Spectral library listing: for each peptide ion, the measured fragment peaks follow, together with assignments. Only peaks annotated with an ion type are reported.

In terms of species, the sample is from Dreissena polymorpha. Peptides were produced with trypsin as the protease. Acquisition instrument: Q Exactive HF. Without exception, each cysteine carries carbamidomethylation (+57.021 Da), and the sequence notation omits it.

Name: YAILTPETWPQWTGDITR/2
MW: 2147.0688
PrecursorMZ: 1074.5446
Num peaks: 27
157.133 4 internal-AI-CO
175.119 8 y1
185.128 4 internal-AI
199.180 4 internal-IL-CO
207.113 10 a2
215.139 8 internal-LT
227.102 5 internal-PE
227.176 5 internal-IL
235.107 35 b2
310.139 4 internal-TPE-H2O
310.212 5 internal-ILT-H2O
328.150 8 internal-TPE
328.222 6 internal-ILT
348.192 27 b3
389.250 14 y3
561.294 5 y5
662.345 6 y6
848.429 6 y7
1056.501 4 y9-NH3
1057.533 4 b9-H2O
1259.615 14 y10
1360.654 12 y11
1489.706 5 y12
1569.741 4 y13-NH3
1586.760 100 y13
1687.812 19 y14
1800.884 5 y15
Confidence: 99%

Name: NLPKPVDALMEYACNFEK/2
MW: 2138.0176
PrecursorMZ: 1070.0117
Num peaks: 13
200.139 43 a2
228.134 16 b2
325.187 14 b3
423.223 10 y3
537.267 12 y4
697.295 22 y5
768.334 18 y6
843.878 13 y14 2+
931.396 35 y7
956.453 20 y16 2+
1490.633 24 y12
1686.748 100 y14
1911.904 13 y16
Confidence: 99%

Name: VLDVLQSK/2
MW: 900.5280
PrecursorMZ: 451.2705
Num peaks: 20
72.081 78 imm V
84.045 3 imm Q-NH3
84.081 13 imm K-NH3
86.097 100 imm L/I
101.071 6 imm Q
129.103 19 y1-H2O
130.086 2 y1-NH3
147.113 7 y1
185.165 47 a2
187.107 8 internal-DV-CO
215.103 10 internal-DV
234.146 11 y2
242.150 3 internal-LQ
328.185 9 b3
344.192 6 y3-H2O
345.177 6 y3-NH3
362.203 6 y3
475.287 7 y4
574.356 3 y5
689.383 17 y6
Confidence: 99%

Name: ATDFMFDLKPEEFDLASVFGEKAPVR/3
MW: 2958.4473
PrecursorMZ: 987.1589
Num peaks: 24
258.145 11 internal-EK
263.103 15 internal-DF
270.108 21 b3-H2O
288.119 32 b3
356.145 13 internal-PEE
371.239 27 y3
394.142 19 internal-DFM
407.192 21 a4
435.186 18 b4
442.276 22 y4
452.256 20 y8 2+
545.303 13 y10 2+
566.230 11 b5
570.372 28 y5
756.438 61 y7
828.325 11 b7
903.506 100 y8
945.983 32 y17 2+
1002.573 22 y9
1089.607 69 y10
1160.639 45 y11
1273.726 21 y12
1686.733 13 b14
1890.981 30 y17
Confidence: 99%

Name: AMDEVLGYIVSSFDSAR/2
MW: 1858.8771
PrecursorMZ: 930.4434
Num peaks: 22
136.076 16 imm Y
175.090 6 a2
175.119 19 y1
201.123 6 internal-EV-CO
203.085 12 b2
229.119 4 internal-EV
245.077 33 internal-DE
318.112 22 b3
333.190 31 y3
344.145 21 internal-DEV
419.160 6 a4
447.154 21 b4
546.223 5 b5
659.318 5 b6
682.318 7 y6
769.351 29 y7
868.420 42 y8
981.505 44 y9
1144.562 29 y10
1201.583 100 y11
1314.668 59 y12
1413.740 5 y13
Confidence: 99%

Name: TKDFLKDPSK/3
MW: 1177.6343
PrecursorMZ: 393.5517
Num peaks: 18
84.081 59 imm K-NH3
86.097 29 imm L/I
120.081 10 imm F
129.102 100 y1-H2O
130.086 17 y1-NH3
147.113 16 y1
212.139 3 b2-H2O
216.135 5 y2-H2O
230.149 4 b2
234.145 18 y2
313.186 4 y3-H2O
331.197 39 y3
345.178 4 b3
446.225 8 y4
492.244 4 b4
504.280 5 internal-KDFL
574.319 7 y5
687.401 3 y6
Confidence: 99%